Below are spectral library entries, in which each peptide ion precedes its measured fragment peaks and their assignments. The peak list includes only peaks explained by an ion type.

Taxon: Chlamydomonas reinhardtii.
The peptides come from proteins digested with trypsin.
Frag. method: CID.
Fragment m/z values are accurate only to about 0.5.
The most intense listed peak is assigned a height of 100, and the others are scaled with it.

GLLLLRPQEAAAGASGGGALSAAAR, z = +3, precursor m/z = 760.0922
388.35	26	y4
475.39	40	y5
582.10	18	b11^2
588.51	33	y6
646.22	46	b13^2
659.51	18	y7
681.76	83	b14^2
703.62	51	y23^3
716.52	34	y8
717.58	19	y8 isotope
725.27	80	b15^2
741.56	48	y24^3
773.45	34	y9
774.43	12	y9 isotope
782.20	32	b17^2
810.69	25	b18^2
830.52	46	y10
831.57	15	y10 isotope
846.30	67	b19^2
902.72	100	b20^2
917.53	26	y11
945.95	61	b21^2
972.80	25	b22-18^2
981.79	31	b22^2
1017.36	46	b23^2
1052.82	25	b24^2
Assignment confidence: near certain, 99%

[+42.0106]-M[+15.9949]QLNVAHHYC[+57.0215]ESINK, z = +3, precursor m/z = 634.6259
403.25	24	a3
594.34	29	y9^2
679.40	18	y11^2
736.56	58	y12^2
857.16	100	y14^2
878.53	14	b14^2
Assignment confidence: near certain, 98%

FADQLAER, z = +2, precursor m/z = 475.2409
158.14	7	y1-17
175.13	31	y1
191.20	15	a2
219.19	20	b2
304.27	12	y2
334.21	11	b3
375.24	43	y3
376.24	11	y3 isotope
445.27	28	b4-17
446.37	12	b4-17 isotope
462.08	14	b4
466.48	74	parent-18^2
488.31	27	y4
558.20	9	b5-17
575.28	19	b5
616.30	19	y5
617.23	7	y5 isotope
646.27	11	b6
731.32	100	y6
732.29	33	y6 isotope
802.39	15	y7
Assignment confidence: near certain, 99%

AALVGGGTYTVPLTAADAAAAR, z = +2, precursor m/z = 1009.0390
459.43	4	y5
574.43	2	y6
609.58	3	b8-18
627.57	2	b8
645.57	3	y7
716.54	4	y8
717.54	2	y8 isotope
772.65	6	b9-18
773.68	3	b9-18 isotope
790.63	3	b9
817.61	4	y9
873.59	9	b10-18
891.65	5	b10
892.62	3	b10 isotope
972.66	24	b11-18
973.62	15	b11-18 isotope
990.70	14	b11
1027.69	100	y11
1028.60	54	y11 isotope
1126.74	16	y12
1127.72	9	y12 isotope
1227.79	21	y13
1228.71	14	y13 isotope
1390.80	12	y14
1391.77	10	y14 isotope
1491.81	4	y15
1492.83	3	y15 isotope
1548.87	3	y16
1549.88	2	y16 isotope
Assignment confidence: near certain, 99%